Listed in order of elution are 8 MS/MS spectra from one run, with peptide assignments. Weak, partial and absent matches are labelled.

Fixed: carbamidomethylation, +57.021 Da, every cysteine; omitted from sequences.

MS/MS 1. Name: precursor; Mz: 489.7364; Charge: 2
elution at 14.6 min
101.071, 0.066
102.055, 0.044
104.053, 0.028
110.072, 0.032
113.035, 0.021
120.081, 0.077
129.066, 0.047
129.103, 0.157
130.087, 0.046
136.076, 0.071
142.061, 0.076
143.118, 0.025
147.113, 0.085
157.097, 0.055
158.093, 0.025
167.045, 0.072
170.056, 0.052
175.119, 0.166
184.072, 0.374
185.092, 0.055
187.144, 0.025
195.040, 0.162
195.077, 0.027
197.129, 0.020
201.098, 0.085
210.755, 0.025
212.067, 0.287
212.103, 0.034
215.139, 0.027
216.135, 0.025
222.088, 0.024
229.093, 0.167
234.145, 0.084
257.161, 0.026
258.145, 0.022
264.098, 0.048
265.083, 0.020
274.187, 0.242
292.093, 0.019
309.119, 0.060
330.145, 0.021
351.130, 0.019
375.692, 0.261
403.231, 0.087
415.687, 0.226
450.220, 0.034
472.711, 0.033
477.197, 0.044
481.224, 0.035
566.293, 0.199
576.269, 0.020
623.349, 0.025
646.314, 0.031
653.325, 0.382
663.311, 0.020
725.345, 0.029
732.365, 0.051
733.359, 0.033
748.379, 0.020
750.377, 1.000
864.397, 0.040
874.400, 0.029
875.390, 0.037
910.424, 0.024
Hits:
#1 NNPSYEVR (confidence 99%)
Explained intensity: 60%
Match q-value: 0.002
Residues whose order the peaks leave open: none
Interpreted peaks: 102.055 [immonium E]; 136.076 [immonium Y]; 157.097 [int PS-CO]; 158.093 [y1-NH3]; 175.119 [y1]; 185.092 [int PS]; 201.098 [a2]; 212.067 [b2-NH3]; 212.103 [int NP]; 229.093 [b2]; 257.161 [y2-NH3]; 274.187 [y2]; 309.119 [b3-NH3]; 375.692 [y6(2+)]; 403.231 [y3]; 477.197 [int PSYE]; 481.224 [parent-NH3(2+)]; 566.293 [y4]; 576.269 [int PSYEV]; 653.325 [y5]; 732.365 [y6-H2O]; 750.377 [y6]

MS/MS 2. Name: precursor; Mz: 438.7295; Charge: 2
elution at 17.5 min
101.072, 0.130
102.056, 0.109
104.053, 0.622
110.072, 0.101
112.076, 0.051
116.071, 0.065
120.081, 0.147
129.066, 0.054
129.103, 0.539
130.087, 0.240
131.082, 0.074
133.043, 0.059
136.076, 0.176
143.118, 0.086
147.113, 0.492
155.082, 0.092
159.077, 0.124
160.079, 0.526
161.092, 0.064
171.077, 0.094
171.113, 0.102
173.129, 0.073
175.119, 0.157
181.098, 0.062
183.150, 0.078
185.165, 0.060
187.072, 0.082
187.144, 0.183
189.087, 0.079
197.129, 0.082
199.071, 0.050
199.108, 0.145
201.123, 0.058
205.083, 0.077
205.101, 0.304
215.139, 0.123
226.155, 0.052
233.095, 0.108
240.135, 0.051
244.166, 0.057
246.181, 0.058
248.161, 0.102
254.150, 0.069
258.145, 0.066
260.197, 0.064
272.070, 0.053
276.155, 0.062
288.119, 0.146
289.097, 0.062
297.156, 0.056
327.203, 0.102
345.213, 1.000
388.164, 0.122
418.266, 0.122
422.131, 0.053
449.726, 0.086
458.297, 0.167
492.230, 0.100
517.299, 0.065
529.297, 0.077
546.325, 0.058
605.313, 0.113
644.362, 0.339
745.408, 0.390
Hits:
#1 MTGEIPTK (confidence 99%)
Explained intensity: 56%
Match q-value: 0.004
Residues whose order the peaks leave open: G3-E4
Interpreted peaks: 102.056 [immonium E]; 104.053 [immonium M]; 129.103 [y1-H2O]; 130.087 [y1-NH3]; 131.082 [int TG-CO]; 147.113 [y1]; 159.077 [int TG]; 171.113 [int PT-CO]; 181.098 [int PT-H2O]; 187.072 [int GE]; 199.108 [int PT]; 205.101 [a2]; 233.095 [b2]; 248.161 [y2]; 288.119 [int TGE]; 327.203 [y3-H2O]; 345.213 [y3]; 458.297 [y4]; 644.362 [y6]; 745.408 [y7]

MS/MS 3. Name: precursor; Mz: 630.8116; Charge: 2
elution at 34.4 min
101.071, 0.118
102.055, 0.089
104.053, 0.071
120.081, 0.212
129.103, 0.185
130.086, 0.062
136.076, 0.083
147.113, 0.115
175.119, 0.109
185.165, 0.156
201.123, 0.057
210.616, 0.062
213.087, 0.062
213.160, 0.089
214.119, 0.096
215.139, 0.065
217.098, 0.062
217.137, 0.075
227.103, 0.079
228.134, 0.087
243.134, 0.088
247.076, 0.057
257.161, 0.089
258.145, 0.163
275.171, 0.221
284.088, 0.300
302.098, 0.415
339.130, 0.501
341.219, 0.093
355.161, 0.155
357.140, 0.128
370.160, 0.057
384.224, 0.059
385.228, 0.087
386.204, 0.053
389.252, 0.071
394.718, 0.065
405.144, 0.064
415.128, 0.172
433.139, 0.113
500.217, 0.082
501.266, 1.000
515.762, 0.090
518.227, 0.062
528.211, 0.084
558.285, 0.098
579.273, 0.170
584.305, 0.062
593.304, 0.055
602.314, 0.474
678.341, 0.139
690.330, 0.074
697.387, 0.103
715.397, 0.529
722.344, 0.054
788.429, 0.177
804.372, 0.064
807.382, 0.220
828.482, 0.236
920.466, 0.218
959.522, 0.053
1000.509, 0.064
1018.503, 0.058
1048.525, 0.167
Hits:
#1 EGDMLLTPEQK (confidence 50%)
#2 EGDMILTPEQK (confidence 50%)
Leucine and isoleucine cannot be told apart here.
Interpreted peaks for the leading candidate: 101.071 [immonium Q]; 102.055 [a1]; 104.053 [immonium M]; 129.103 [y1-H2O]; 130.086 [y1-NH3]; 147.113 [y1]; 215.139 [int LT]; 227.103 [int PE]; 247.076 [int DM]; 257.161 [y2-H2O]; 258.145 [y2-NH3]; 275.171 [y2]; 284.088 [b3-H2O]; 302.098 [b3]; 355.161 [int PEQ]; 386.204 [y3-H2O]; 405.144 [a4]; 415.128 [b4-H2O]; 433.139 [b4]; 501.266 [y4]; 528.211 [b5-H2O]; 584.305 [y5-H2O]; 602.314 [y5]; 697.387 [y6-H2O]; 715.397 [y6]; 828.482 [y7]; 959.522 [y8]

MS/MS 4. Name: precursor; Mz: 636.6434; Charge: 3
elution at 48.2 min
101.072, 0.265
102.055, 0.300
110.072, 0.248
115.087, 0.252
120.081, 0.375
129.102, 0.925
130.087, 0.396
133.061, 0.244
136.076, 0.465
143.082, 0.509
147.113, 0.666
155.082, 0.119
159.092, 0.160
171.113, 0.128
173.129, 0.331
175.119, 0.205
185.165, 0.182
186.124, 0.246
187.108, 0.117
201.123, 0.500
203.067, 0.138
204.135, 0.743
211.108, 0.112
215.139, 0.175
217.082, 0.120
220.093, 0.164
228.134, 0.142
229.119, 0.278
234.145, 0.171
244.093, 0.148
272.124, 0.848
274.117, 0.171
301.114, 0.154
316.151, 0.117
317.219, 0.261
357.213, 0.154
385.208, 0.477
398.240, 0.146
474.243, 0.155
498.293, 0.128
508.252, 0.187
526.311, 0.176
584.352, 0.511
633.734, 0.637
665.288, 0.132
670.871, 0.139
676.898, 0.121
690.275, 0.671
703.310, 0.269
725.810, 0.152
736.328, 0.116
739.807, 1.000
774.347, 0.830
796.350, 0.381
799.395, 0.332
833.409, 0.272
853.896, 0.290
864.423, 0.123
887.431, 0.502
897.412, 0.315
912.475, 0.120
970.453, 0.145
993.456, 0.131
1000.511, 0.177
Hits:
#1 ISDIDQELEKAGENMSK at M+1 (confidence 99%)
Explained intensity: 25%
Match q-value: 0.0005
Residues whose order the peaks leave open: I4-L8, G12-M15
Interpreted peaks: 101.072 [immonium Q]; 102.055 [immonium E]; 129.102 [y1-H2O]; 130.087 [y1-NH3]; 147.113 [y1]; 173.129 [a2]; 201.123 [b2]; 234.145 [y2]; 316.151 [b3]; 665.288 [y6]; 736.328 [y7]; 853.896 [y15(2+)]; 864.423 [y8]; 897.412 [y16(2+)]; 993.456 [y9]

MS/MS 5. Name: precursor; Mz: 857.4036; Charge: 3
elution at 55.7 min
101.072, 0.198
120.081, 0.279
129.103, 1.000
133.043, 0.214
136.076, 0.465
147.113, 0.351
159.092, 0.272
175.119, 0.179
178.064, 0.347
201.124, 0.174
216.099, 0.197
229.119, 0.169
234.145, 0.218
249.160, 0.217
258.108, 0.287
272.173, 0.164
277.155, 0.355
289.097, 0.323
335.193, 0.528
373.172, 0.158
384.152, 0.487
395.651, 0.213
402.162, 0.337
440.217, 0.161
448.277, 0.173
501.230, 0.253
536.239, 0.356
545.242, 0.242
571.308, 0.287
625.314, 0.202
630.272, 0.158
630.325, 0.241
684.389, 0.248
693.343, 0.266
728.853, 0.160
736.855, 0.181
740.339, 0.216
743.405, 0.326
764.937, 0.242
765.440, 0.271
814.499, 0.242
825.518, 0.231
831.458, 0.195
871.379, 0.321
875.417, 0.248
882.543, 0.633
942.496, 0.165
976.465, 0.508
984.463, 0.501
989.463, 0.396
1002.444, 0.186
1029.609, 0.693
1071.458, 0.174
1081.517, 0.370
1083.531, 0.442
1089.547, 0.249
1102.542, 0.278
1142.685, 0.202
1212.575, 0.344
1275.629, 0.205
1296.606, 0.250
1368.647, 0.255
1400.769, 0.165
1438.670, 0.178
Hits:
#1 CQSYGGHLVSIASQDEQNFITSK at M+1 (confidence 85%)
#2 another sequence or form (confidence 15%)
Explained intensity: 32%
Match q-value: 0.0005
Residues whose order the peaks leave open: C1-Q2, S3-H7, L8-V9, I11-A12, S13-Q14, D15-F19
Interpreted peaks: 101.072 [immonium Q]; 120.081 [immonium F]; 129.103 [y1-H2O]; 133.043 [a1]; 136.076 [immonium Y]; 147.113 [y1]; 159.092 [y3-H2O(2+)]; 234.145 [y2]; 289.097 [b2]; 335.193 [y3]; 395.651 [b7(2+)]; 402.162 [int ASQD]; 448.277 [y4]; 536.239 [b10-H2O(2+)]; 545.242 [b10(2+)]; 1002.444 [b9]; 1081.517 [y9]; 1296.606 [y11]

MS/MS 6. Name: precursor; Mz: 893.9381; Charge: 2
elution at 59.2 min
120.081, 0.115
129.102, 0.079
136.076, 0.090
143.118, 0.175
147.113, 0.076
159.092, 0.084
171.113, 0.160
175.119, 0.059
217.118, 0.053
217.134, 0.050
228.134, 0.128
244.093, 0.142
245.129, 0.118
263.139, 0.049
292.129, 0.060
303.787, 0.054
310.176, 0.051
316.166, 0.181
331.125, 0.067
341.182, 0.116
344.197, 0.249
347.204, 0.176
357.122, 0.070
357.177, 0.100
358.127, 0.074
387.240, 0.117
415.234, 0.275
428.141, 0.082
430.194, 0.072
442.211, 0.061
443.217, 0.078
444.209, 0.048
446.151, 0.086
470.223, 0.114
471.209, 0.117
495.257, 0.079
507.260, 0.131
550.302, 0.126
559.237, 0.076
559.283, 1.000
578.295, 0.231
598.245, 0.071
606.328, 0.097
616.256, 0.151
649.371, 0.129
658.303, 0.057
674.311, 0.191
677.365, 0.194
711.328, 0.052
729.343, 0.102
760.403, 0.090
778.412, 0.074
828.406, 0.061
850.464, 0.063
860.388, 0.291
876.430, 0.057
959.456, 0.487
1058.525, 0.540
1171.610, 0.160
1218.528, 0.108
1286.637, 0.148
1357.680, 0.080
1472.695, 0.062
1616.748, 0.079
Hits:
#1 AVGSDADIVVWDPDATR (confidence 99%)
Explained intensity: 51%
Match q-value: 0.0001
Residues whose order the peaks leave open: A1-V2, P13-D14, A15-T16
Interpreted peaks: 143.118 [a2]; 159.092 [immonium W]; 171.113 [b2]; 175.119 [y1]; 228.134 [b3]; 331.125 [int GSDA]; 347.204 [y3]; 430.194 [b5]; 559.283 [y5]; 598.245 [b7-H2O]; 616.256 [b7]; 674.311 [y6]; 711.328 [b8-H2O]; 729.343 [b8]; 828.406 [b9]; 860.388 [y7]; 959.456 [y8]; 1058.525 [y9]; 1171.610 [y10]; 1286.637 [y11]; 1357.680 [y12]; 1472.695 [y13]; 1616.748 [y15]

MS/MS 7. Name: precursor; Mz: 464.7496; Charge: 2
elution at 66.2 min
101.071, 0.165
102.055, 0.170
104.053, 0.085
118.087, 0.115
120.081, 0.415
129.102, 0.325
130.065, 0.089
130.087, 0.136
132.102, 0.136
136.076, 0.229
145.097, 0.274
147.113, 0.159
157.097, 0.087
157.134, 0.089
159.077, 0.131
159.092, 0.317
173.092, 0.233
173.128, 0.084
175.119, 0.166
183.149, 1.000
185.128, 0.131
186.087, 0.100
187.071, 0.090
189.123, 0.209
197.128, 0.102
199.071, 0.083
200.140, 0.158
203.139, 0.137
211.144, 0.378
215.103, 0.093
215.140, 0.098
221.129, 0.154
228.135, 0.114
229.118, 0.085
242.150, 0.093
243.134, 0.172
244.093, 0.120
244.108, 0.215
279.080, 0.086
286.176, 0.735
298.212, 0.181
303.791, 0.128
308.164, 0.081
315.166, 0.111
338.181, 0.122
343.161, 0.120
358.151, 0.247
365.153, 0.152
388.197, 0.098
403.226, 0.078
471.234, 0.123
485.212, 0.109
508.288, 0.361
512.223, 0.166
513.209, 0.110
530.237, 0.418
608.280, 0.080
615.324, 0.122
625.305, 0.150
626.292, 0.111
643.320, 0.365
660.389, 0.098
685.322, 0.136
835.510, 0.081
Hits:
#1 TAGWNIPIG (confidence 98%)
Explained intensity: 31%
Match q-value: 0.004
Residues whose order the peaks leave open: T1-A2, G3-N5, I8-G9
Interpreted peaks: 145.097 [a2]; 159.092 [immonium W]; 173.092 [b2]; 189.123 [y2]; 286.176 [y3]; 358.151 [int GWN]; 471.234 [int GWNI]; 512.223 [b5-H2O]; 513.209 [b5-NH3]; 530.237 [b5]; 615.324 [a6]; 625.305 [b6-H2O]; 626.292 [b6-NH3]; 643.320 [b6]

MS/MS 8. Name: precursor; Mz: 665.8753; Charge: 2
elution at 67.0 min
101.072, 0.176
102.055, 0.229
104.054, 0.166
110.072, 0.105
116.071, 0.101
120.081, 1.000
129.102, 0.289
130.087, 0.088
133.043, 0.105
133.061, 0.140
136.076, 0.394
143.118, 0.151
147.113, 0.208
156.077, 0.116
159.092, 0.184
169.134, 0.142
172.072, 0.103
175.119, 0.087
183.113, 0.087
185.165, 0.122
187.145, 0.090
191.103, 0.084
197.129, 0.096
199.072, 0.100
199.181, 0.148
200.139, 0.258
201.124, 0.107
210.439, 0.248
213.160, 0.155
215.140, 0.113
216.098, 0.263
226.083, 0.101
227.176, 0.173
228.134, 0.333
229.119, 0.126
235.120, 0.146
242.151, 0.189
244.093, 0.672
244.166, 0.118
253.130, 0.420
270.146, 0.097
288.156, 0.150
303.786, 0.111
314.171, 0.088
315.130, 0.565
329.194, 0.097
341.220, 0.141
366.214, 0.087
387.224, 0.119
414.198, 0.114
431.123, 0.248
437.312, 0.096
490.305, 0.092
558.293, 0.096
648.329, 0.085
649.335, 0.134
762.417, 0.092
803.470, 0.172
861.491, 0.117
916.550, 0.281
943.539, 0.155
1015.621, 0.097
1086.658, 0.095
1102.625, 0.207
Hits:
#1 NEAVIAEIMLVK at M+1 (confidence 99%)
Explained intensity: 31%
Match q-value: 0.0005
Residues whose order the peaks leave open: N1-E2, A6-I8, M9-V11
Interpreted peaks: 102.055 [immonium E]; 104.054 [immonium M]; 129.102 [y1-H2O]; 130.087 [y1-NH3]; 147.113 [y1]; 216.098 [a2]; 226.083 [b2-H2O]; 244.093 [b2]; 314.171 [int IAE]; 315.130 [b3]; 414.198 [b4]; 490.305 [y4]; 803.470 [y7]; 916.550 [y8]; 1015.621 [y9]; 1086.658 [y10]

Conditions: Species of origin: Actinia fragacea. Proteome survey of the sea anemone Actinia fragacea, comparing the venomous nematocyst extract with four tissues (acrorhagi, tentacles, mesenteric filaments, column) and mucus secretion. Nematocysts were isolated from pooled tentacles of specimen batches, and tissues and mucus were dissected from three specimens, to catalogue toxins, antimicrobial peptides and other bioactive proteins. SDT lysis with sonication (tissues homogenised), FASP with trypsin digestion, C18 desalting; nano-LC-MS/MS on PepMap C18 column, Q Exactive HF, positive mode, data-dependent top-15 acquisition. The digesting enzyme was trypsin. The peptide ions were fragmented by HCD; the mass spectrometer was Q Exactive HF.